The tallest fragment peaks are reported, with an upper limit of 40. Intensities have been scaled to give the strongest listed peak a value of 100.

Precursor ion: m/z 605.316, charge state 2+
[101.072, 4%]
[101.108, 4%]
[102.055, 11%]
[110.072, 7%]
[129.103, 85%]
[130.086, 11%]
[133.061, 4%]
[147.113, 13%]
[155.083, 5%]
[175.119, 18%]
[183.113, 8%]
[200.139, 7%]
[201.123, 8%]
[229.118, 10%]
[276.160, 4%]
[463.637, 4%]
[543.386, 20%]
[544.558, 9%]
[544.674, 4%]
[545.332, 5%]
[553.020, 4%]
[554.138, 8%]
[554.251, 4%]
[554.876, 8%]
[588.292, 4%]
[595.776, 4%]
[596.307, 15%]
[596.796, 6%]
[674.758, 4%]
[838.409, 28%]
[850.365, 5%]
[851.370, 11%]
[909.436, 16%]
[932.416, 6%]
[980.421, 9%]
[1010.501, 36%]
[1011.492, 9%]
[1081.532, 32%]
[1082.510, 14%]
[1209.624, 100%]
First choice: KATASFQETAR
Confidence in the match: 99%
Next best: none
Modified residues: none
Formula: C51H84N16O18
Bonds covered: 5 of 10
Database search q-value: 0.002
Observed mass: 1208.617 Da
Assignments: y1 175.12, y7 838.41, y8 909.44, y9 1010.50, y10 1081.53, b2 200.14, b2-17 183.11, a1 101.11, parent-18(2+) 596.31, parent-17(2+) 596.80, parent 1209.62, imm Q 101.07, imm E 102.06

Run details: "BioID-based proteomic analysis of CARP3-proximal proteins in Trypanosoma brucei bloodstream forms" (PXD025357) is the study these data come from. The sample material stems from Trypanosoma brucei. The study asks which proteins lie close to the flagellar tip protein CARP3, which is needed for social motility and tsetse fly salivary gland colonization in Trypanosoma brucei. The sample: material: cells; time: bloodstream form. Digestion was done with trypsin. Instrument | Q Exactive. The peak lists were processed by MaxQuant, which moves fragments of known charge to their 1+ m/z.